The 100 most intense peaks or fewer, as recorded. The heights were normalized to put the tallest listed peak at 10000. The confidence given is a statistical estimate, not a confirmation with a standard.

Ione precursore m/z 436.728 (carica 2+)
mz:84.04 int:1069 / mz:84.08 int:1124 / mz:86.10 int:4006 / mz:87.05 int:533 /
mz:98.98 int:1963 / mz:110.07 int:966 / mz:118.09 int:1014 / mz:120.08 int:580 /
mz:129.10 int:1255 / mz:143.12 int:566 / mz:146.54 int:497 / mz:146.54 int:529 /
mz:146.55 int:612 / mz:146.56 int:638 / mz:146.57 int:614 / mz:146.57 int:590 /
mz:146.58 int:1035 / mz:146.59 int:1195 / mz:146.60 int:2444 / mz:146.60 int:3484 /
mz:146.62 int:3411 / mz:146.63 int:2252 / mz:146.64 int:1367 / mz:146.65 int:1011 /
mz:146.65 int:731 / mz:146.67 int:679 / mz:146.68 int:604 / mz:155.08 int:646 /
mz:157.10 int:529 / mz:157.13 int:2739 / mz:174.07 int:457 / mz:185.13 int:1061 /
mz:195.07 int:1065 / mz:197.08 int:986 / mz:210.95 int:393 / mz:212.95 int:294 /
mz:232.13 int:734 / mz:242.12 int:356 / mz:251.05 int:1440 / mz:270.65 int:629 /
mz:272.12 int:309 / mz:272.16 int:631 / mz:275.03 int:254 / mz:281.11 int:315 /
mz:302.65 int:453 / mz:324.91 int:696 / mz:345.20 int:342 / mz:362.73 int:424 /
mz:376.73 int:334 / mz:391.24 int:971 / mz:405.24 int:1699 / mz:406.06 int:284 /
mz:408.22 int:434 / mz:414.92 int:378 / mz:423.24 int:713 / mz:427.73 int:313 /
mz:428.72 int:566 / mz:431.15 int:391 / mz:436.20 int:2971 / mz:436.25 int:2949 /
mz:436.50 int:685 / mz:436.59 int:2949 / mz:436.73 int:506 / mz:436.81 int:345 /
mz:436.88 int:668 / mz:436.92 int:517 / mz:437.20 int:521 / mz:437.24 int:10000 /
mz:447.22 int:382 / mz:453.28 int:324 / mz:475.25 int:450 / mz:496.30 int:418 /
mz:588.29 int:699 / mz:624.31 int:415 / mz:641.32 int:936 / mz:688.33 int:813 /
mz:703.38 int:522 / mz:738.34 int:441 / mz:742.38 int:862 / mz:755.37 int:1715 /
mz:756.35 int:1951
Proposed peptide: ALGPSSQNV
Posterior probability: 0.90
Alternatives: nothing close
Matched intensity: 19%
Protein match: General transcription factor IIF subunit 1 (GTF2F1, P35269)
Location: 3-11
Species: Homo sapiens
Order taken from the database: A1-L2, G3-S5, S6-Q7
Fragment annotation:
- y1, 118.09
- y2, 232.13
- y4, 447.22
- y7, 688.33
- b2, 185.13
- b7, 641.32
- b8, 755.37
- b5-H2O, 408.22
- b8-NH3, 738.34
- a2, 157.13
- p^2, 436.73
- int GPS, 242.12
- int PSS, 272.12
- imm. Q-NH3, 84.04
- imm. L/I, 86.10
- imm. N, 87.05

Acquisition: The sample comes from Homo sapiens. Experimental condition: run type: fraction series; strain: SK-N-MC expressing HLA-A*02:01; material: cells; health: Ewing sarcoma; treatment: untreated; extract: HLA class I peptides (bb7.2 immunoprecipitation); fraction: 10. The spectra come from peptides that were not subjected to protease digestion. MS/MS acquired on Orbitrap Fusion.